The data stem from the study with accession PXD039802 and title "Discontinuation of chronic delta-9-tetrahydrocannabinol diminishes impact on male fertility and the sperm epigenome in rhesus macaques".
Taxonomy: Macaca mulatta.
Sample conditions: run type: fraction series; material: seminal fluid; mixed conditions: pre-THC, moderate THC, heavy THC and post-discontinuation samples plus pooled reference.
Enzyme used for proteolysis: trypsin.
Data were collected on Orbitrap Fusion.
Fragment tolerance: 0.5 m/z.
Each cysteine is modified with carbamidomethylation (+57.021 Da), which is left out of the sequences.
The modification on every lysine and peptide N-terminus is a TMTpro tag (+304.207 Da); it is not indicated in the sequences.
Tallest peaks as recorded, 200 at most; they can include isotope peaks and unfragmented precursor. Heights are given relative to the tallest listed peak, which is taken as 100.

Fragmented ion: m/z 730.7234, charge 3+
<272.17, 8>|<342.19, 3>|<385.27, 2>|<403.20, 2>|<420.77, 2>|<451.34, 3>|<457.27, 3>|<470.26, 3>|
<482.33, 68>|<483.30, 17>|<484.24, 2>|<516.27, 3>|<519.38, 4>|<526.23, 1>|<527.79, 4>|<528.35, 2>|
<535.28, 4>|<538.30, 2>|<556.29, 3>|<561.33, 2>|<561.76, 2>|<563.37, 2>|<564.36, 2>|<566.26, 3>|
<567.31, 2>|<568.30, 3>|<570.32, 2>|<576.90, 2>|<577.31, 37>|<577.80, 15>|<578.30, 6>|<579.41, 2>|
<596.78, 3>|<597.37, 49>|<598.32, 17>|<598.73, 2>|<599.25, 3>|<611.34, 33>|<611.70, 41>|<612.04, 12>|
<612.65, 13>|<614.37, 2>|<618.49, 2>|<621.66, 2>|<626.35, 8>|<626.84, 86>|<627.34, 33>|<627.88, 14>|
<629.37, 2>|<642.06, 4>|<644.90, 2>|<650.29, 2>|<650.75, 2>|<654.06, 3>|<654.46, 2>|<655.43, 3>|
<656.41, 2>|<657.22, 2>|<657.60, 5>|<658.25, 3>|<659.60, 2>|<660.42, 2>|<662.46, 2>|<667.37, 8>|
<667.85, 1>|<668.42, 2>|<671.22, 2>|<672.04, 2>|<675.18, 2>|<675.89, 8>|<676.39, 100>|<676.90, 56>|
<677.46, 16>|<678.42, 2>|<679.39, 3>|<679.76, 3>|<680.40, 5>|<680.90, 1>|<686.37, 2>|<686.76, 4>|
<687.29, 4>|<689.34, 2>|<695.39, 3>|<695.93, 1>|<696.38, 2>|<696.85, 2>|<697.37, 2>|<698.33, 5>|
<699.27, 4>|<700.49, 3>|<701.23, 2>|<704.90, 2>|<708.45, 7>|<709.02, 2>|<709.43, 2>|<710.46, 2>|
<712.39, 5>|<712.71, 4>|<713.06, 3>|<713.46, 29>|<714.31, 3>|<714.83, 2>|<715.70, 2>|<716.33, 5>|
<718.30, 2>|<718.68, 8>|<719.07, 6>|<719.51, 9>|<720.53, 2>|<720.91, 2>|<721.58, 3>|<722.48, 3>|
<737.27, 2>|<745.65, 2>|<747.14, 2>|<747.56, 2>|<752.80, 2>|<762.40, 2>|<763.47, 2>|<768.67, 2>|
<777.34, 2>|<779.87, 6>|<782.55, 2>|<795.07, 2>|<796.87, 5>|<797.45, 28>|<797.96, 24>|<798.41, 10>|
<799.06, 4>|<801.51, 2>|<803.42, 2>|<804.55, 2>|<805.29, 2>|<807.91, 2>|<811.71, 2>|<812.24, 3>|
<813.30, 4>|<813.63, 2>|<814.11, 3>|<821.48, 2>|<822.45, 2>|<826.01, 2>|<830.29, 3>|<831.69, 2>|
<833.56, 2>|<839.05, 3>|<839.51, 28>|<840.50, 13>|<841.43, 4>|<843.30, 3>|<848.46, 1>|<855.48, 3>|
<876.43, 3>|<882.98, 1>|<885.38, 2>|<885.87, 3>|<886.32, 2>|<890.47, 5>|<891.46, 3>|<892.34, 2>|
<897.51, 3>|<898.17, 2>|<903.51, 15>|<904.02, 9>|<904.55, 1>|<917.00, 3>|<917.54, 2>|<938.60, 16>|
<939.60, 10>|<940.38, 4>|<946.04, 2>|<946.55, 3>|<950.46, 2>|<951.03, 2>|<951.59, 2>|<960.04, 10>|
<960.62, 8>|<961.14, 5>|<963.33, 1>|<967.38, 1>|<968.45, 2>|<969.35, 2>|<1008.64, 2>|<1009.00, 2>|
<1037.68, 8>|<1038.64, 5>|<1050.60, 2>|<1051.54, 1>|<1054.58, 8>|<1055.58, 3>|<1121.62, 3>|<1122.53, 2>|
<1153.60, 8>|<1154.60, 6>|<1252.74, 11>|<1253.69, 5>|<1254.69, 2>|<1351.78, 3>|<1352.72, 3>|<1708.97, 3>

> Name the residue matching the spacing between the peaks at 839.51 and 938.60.
That is a gap of 99.09, so it matches valine (V) (residue mass 99.07).

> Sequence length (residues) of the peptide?
It has 17 residues.

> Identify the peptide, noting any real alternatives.
1. YADGEVDVVVLEDPLPR, almost certain, 99%

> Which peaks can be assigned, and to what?
272.17 (y2) | 482.33 (y4) | 483.30 (y4 M+1) | 519.38 (y9++) | 577.31 (b8++) | 597.37 (y5) | 598.32 (y5 M+1) | 626.84 (b9++ or y11++) | 708.45 (y6-H2O) | 797.45 (b12++) | 839.51 (y7) | 903.51 (b14++) | 938.60 (y8) | 960.04 (b15++) | 1037.68 (y9) | 1038.64 (y9 M+1) | 1054.58 (b7) | 1055.58 (b7 M+1) | 1153.60 (b8) | 1154.60 (b8 M+1) | 1252.74 (b9) | 1253.69 (b9 M+1) | 1351.78 (b10) | 1352.72 (b10 M+1) | 1708.97 (b13)